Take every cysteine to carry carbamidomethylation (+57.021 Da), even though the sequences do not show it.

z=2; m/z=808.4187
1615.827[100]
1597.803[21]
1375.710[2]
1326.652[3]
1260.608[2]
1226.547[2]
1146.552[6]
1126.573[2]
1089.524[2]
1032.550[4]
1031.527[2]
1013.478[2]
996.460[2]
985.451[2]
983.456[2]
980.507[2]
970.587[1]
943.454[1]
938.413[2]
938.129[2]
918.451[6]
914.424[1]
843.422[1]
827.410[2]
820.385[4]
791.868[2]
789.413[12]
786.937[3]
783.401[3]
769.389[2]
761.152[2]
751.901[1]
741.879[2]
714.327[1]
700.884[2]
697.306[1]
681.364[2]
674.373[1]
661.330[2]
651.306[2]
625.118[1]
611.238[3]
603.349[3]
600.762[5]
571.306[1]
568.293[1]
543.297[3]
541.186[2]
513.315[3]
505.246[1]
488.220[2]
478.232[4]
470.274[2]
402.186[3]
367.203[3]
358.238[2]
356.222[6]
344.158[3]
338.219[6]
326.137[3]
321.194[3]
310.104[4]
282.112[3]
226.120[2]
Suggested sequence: NKLNDLEEALQ(deam)Q(deam)AK
Est. probability: 60%
Next best: another sequence or form 40%
Neutral mass: 1614.823 Da
Matched peaks: y7 789.413 | y8 918.451 | y9 1031.527 | y10 1146.552 | y11 1260.608 | b4 470.274 | b7 827.410 | b2-NH3 226.120 | b3-H2O 338.219 | b6-NH3 681.364 | b9-H2O++ 505.246 | prec 1615.827

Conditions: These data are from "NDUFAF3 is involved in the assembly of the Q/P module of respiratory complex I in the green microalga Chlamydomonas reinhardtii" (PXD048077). The sample was prepared from Chlamydomonas reinhardtii. Digestion protease: trypsin. Instrument of acquisition: Q Exactive.